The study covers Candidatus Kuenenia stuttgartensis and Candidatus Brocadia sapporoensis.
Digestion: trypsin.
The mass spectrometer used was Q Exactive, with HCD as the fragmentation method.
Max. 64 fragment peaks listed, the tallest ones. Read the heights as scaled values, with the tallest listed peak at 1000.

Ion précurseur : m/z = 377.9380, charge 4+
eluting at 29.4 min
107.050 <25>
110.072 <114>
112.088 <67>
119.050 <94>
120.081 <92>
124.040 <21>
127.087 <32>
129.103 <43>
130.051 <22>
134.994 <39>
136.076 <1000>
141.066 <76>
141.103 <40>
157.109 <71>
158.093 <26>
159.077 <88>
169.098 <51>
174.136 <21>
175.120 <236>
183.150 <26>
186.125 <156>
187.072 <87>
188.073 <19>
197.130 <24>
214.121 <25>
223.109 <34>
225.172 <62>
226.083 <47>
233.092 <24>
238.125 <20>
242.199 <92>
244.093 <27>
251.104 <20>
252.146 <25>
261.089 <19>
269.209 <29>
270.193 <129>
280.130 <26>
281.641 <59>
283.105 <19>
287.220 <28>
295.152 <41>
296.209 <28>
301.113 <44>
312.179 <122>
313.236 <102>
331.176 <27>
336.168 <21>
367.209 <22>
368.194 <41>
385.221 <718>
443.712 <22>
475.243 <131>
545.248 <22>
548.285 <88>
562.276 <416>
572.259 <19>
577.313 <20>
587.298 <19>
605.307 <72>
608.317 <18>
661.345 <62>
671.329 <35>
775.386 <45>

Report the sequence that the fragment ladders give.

The neutral mass of the precursor (m/z 377.9380, 4+) is 1507.723 Da.

y series from the C-terminal end, starting value H2O + H+ (19.018):
y1 175.120: +156.102 = R
y2 312.179: +137.059 = H
y3 475.243: +163.064 = Y
y4 562.276: +87.033 = S
y5 661.345: +99.069 = V
y6 775.386: +114.041 = N
MH+ minus the last y ion: 733.34 = an open gap

b ions: N-terminus first, starting mass one proton (1.007):
b2 270.193: +269.186 = a gap that may be L/I + R (this step gives no order)
b3 385.221: +115.028 = D
b4 548.285: +163.064 = Y
b5 605.307: +57.022 = G

The complement of y 775.386 lies 129.04 from b 605.307: E

Reading, N- to C-terminus: [269.186]DYGENVSYHR (unresolved stretches are given as masses).

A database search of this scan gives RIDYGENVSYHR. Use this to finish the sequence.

269.186 Da is RI, whose residues add up to 269.185.
Whole peptide: calculated 1507.717 Da, measured 1507.723.

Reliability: 99%
What each peak is:
175.120  y1 +R
312.179  y2 +H
475.243  y3 +Y
238.125  y3^2+
562.276  y4 +S
281.641  y4^2+
661.345  y5 +V
331.176  y5^2+
775.386  y6 +N
270.193  b2 +RI
385.221  b3 +D
548.285  b4 +Y
605.307  b5 +G
157.109  y1-H2O
158.093  y1-NH3
295.152  y2-NH3
545.248  y4-NH3
443.712  y7-H2O^2+
127.087  b2-NH3^2+
367.209  b3-H2O
368.194  b3-NH3
587.298  b5-H2O
242.199  a2
577.313  a5
159.077  internal-GE-CO
186.125  internal-NV-CO
187.072  internal-GE
214.121  internal-NV
223.109  internal-SY-CO
226.083  internal-EN-H2O
233.092  internal-SY-H2O
244.093  internal-EN
251.104  internal-SY
110.072  imm(H)
112.088  imm(R-NH3)
136.076  imm(Y)